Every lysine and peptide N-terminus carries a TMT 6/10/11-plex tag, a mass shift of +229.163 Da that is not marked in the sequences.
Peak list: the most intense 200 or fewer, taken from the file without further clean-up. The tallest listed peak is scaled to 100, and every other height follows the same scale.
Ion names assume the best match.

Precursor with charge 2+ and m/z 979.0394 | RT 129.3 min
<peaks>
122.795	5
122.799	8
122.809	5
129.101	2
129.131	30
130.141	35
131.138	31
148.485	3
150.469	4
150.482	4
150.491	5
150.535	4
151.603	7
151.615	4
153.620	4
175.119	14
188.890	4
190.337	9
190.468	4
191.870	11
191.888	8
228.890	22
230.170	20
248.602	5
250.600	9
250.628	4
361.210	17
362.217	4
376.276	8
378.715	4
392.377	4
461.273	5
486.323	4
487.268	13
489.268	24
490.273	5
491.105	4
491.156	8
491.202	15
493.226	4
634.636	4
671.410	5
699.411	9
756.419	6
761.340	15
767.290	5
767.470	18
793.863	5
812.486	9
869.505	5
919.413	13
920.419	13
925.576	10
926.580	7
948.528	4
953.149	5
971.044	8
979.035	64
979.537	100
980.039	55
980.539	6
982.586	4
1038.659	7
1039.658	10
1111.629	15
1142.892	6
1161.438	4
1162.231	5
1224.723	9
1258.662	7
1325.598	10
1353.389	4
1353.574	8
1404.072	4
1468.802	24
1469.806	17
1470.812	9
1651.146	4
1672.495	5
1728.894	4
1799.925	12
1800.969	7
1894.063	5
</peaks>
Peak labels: {"129.131": "reporter", "130.141": "reporter", "131.138": "reporter", "175.119": "y1+", "230.170": "intact tag", "361.210": "b1+", "461.273": "a2+", "489.268": "b2+", "490.273": "b2+ isotope", "671.410": "a4+", "699.411": "b4+", "812.486": "b5+", "919.413": "y9+", "920.419": "y9+ isotope", "925.576": "b6+", "926.580": "b6+ isotope", "979.035": "precursor++", "979.537": "precursor++ isotope", "980.039": "precursor++ 2nd isotope", "980.539": "precursor++ 3rd isotope", "1038.659": "b7+", "1258.662": "y12+", "1468.802": "y14+", "1469.806": "y14+ isotope", "1470.812": "y14+ 2nd isotope"}
Putative peptide: MQPIILIPGSSATEDR, 90%
PTMs: only the fixed ones; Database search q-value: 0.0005; Protein: Acyltransferase (BWR10_01530, A0A0D6U7E1); Precursor neutral mass: 1956.064 Da

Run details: The origin of the sample is Lacticaseibacillus rhamnosus. The sample: strain: BS-Pro-8 (KCTC 15876BP); material: bacterial vesicles (extracellular vesicles and cell-derived vesicles, pooled); method: TMT 6-plex, nano-LC C18, Orbitrap Exploris 480; tmt channels: extracellular vesicles and cell-derived vesicles. Digestion protease: trypsin. The fragments were produced by HCD.